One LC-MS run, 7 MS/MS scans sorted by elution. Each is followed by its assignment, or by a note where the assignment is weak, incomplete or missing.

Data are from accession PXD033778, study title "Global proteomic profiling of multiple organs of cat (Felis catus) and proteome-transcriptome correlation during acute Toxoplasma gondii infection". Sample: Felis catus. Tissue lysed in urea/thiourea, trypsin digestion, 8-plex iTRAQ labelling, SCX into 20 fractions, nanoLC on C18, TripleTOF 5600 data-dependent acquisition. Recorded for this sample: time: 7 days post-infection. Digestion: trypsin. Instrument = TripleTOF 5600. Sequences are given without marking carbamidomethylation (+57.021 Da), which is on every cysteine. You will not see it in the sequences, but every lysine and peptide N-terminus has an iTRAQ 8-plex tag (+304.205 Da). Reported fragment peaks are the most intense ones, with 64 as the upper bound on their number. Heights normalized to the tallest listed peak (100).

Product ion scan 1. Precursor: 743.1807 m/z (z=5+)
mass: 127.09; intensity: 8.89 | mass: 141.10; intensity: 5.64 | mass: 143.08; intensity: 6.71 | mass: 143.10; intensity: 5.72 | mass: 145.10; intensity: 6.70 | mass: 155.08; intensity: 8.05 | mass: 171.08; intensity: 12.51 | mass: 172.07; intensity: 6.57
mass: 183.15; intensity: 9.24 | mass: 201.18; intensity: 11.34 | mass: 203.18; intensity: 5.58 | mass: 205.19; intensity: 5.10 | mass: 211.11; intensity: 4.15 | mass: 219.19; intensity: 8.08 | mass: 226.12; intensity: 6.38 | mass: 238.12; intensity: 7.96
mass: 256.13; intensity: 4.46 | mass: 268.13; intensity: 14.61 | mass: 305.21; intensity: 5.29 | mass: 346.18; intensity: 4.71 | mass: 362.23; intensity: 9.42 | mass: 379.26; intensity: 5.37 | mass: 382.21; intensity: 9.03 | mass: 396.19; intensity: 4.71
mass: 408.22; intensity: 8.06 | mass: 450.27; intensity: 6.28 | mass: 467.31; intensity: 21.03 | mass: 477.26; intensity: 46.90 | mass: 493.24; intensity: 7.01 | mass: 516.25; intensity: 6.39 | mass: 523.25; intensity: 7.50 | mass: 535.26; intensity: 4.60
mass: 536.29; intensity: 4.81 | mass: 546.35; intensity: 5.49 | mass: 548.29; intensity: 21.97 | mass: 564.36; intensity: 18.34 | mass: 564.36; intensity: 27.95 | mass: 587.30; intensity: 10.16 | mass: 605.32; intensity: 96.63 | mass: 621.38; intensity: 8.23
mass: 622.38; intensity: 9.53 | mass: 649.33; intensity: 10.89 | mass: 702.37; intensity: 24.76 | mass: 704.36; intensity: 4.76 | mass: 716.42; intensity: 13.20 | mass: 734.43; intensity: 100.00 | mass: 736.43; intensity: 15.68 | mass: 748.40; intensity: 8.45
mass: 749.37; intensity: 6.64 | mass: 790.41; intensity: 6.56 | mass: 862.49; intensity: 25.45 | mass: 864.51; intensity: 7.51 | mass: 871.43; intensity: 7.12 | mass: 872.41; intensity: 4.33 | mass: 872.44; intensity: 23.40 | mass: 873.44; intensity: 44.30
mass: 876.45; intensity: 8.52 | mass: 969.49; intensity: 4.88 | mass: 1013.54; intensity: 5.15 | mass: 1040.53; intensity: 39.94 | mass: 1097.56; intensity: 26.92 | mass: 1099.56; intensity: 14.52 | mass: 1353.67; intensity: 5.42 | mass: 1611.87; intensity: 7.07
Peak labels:
- y15++, 871.43
- b1, 362.23
- b2, 477.26
- b3, 605.32
- y17-H2O++, 969.49
- b3-H2O, 587.30
- b8-H2O, 1097.56
- b11-H2O++, 704.36
- intact tag, 305.21
Leading candidate: GDQRPGEARPGPPHLTQPTEFLTEYSSRGAR
Confidence in the match: weak
Other contenders: none

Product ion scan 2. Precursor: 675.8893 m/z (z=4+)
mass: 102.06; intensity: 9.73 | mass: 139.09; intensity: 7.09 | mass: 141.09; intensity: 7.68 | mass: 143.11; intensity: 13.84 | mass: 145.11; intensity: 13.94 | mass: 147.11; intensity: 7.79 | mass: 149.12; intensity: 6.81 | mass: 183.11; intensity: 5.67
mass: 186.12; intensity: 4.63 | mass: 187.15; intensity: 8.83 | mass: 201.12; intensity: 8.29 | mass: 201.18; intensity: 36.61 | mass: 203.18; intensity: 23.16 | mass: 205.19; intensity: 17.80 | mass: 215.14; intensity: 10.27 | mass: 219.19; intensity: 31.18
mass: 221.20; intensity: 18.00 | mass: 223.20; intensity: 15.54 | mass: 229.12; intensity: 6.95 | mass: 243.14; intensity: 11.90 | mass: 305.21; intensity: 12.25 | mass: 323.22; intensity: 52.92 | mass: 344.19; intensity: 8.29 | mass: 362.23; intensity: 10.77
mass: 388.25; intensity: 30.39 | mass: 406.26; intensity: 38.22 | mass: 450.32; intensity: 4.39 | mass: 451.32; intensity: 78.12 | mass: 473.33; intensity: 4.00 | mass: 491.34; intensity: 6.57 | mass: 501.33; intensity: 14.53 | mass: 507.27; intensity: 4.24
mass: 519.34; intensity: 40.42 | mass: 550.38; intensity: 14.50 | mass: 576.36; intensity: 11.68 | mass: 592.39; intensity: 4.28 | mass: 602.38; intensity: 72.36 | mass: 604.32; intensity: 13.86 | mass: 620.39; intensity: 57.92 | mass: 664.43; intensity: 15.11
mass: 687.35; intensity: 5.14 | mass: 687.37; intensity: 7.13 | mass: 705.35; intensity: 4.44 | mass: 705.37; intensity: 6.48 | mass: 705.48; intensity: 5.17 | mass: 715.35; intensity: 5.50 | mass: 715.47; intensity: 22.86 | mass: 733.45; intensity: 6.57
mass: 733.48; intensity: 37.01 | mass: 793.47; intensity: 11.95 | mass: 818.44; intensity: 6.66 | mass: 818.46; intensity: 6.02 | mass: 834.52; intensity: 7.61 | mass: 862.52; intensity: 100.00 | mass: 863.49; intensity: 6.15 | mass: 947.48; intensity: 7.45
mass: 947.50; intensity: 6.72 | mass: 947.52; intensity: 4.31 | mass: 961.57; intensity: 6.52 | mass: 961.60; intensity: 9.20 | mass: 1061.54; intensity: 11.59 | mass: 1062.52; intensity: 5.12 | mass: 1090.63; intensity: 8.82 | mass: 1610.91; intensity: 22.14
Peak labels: no assignments
Leading candidate: unidentified

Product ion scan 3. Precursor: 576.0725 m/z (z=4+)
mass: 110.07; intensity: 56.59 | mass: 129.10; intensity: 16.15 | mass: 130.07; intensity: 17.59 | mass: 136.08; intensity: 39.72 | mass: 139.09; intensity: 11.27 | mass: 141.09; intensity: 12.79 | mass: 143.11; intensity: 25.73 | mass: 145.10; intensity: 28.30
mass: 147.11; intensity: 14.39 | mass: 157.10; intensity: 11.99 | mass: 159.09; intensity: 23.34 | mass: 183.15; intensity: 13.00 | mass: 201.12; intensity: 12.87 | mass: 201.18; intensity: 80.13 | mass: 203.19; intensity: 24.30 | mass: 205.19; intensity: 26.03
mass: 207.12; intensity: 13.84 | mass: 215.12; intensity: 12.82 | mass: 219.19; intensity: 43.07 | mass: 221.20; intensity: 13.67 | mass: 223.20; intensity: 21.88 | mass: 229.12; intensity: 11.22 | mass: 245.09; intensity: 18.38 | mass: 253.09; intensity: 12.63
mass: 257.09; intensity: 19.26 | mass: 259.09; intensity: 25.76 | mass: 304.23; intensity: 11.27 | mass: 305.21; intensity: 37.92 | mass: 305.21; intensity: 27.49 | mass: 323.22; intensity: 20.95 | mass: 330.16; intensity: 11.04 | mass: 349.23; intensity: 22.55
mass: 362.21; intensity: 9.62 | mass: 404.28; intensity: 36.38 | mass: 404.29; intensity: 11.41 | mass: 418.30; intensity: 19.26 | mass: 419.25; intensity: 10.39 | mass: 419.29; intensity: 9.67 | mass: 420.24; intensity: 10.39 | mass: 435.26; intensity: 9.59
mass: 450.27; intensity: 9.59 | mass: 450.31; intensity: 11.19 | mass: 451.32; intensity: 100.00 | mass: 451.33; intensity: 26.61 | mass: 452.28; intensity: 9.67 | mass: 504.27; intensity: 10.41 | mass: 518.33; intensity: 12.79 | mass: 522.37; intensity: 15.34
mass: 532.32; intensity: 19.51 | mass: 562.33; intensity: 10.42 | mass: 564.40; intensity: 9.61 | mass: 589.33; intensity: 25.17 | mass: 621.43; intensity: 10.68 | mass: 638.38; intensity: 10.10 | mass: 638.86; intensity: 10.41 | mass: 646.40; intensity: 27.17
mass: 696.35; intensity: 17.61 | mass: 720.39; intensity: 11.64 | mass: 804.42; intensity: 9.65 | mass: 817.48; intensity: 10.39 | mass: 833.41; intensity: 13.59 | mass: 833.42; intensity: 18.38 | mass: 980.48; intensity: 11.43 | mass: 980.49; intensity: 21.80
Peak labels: no assignments
Leading candidate: no confident match

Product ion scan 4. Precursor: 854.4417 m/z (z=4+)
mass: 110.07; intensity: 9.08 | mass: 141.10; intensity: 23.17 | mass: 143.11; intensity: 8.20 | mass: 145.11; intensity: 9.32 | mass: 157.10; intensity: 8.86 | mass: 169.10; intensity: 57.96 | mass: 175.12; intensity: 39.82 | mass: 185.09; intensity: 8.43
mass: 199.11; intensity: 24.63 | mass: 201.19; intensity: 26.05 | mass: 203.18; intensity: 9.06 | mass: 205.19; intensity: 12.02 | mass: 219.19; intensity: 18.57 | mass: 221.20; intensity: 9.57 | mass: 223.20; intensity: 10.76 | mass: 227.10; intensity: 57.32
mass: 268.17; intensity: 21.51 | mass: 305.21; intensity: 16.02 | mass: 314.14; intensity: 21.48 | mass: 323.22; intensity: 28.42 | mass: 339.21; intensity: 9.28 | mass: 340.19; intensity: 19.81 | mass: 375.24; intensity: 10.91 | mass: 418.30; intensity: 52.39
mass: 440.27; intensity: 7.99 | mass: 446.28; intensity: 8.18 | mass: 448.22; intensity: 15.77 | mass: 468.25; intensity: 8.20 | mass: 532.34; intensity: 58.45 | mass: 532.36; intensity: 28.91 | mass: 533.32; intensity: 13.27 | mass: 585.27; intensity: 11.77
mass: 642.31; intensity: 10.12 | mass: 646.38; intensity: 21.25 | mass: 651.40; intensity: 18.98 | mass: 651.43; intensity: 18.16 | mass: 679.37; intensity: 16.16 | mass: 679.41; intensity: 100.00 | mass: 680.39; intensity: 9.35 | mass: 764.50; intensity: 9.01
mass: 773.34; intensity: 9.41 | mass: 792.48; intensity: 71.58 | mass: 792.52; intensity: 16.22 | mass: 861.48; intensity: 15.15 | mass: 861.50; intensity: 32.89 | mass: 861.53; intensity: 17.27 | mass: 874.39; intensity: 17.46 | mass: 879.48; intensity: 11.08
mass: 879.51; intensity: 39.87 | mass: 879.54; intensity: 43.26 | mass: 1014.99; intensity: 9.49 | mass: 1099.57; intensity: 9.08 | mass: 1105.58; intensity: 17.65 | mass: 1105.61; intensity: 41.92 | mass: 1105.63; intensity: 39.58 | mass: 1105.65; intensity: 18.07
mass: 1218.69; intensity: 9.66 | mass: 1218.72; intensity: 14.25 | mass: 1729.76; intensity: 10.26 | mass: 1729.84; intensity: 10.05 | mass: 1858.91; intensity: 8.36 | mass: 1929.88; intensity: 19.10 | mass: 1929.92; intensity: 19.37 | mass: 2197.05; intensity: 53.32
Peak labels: no assignments
Leading candidate: unknown

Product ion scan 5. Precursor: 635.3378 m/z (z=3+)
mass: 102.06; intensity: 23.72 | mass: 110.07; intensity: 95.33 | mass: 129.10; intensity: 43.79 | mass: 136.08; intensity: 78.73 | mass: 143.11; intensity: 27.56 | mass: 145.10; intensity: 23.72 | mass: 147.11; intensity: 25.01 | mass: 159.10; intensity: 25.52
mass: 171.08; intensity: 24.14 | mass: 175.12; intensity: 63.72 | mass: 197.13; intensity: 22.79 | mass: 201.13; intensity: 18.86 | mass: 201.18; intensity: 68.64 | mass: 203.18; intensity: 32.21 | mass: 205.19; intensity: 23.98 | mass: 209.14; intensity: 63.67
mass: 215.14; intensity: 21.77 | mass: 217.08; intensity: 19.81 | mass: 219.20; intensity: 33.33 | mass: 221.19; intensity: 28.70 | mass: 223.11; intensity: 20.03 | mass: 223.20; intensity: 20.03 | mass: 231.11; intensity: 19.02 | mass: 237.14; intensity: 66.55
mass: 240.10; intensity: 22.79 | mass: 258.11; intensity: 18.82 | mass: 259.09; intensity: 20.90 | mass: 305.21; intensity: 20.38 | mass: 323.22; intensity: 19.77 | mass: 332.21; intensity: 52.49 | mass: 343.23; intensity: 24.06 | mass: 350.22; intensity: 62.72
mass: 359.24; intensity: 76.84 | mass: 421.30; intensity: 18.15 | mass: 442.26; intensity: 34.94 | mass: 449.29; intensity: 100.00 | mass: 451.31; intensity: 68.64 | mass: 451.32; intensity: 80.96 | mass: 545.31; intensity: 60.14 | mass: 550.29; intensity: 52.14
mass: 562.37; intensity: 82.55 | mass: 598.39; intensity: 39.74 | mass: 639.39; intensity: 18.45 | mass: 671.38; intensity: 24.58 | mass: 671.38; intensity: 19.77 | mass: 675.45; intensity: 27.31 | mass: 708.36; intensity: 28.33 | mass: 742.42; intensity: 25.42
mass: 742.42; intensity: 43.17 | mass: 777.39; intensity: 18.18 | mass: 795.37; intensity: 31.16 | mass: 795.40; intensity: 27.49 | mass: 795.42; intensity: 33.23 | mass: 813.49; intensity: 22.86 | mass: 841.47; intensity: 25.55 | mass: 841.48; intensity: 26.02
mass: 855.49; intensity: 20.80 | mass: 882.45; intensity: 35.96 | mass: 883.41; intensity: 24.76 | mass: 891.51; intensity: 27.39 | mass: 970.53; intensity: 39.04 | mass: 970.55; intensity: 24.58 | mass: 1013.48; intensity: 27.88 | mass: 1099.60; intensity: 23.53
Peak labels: no assignments
Leading candidate: no reliable match

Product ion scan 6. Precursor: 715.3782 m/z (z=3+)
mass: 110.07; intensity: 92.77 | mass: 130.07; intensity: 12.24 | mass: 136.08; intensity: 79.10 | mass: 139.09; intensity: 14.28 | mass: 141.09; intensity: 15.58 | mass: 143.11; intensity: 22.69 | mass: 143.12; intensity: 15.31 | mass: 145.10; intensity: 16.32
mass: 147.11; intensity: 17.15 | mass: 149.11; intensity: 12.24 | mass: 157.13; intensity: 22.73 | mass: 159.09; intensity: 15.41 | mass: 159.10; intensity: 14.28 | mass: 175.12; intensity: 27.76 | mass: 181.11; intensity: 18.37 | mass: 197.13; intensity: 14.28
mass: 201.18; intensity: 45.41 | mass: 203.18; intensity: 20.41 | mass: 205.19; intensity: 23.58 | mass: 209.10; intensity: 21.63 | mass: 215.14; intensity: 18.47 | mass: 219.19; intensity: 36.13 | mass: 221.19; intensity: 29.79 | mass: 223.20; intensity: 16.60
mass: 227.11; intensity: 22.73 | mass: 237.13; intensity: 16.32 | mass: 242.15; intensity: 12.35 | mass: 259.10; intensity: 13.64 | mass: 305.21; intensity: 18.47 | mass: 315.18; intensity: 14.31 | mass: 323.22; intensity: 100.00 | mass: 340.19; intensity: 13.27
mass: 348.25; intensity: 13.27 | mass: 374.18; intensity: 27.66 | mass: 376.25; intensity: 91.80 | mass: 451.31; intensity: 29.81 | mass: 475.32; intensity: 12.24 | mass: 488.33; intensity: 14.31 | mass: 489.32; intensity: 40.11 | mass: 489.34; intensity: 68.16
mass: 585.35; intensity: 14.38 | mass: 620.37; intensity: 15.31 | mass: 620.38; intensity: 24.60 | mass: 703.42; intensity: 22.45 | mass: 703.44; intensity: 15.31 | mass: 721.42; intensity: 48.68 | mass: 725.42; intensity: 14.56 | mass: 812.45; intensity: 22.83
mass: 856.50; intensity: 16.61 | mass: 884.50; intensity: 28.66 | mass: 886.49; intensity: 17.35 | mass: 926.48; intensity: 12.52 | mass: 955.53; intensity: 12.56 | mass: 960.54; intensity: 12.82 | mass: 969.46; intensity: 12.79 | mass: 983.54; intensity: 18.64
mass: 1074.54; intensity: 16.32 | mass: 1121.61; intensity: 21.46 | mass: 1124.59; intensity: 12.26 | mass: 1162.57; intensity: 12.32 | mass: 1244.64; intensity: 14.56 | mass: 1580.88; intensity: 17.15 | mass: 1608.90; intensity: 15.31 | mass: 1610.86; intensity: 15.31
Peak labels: no assignments
Leading candidate: no confident match

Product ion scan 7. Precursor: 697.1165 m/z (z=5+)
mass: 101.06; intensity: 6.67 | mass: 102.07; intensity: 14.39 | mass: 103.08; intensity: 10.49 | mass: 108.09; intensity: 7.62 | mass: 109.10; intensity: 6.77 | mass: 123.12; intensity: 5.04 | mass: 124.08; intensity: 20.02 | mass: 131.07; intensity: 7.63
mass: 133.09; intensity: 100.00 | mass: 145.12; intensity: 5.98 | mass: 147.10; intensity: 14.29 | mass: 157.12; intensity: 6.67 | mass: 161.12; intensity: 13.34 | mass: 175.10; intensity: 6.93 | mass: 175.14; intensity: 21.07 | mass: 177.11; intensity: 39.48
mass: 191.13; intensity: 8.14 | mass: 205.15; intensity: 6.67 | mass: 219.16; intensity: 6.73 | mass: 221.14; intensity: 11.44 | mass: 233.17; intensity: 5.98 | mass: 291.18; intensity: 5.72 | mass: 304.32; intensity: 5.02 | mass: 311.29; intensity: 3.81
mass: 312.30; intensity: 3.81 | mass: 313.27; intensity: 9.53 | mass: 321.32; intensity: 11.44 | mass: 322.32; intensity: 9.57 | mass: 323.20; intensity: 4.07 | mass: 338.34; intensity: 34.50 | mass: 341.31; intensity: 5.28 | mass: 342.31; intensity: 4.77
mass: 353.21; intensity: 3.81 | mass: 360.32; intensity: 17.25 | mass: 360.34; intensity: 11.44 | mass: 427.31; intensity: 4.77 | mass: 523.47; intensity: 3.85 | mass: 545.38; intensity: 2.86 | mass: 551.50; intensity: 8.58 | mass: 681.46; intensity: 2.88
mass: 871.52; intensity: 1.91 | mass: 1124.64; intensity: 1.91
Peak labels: no assignments
Leading candidate: no confident match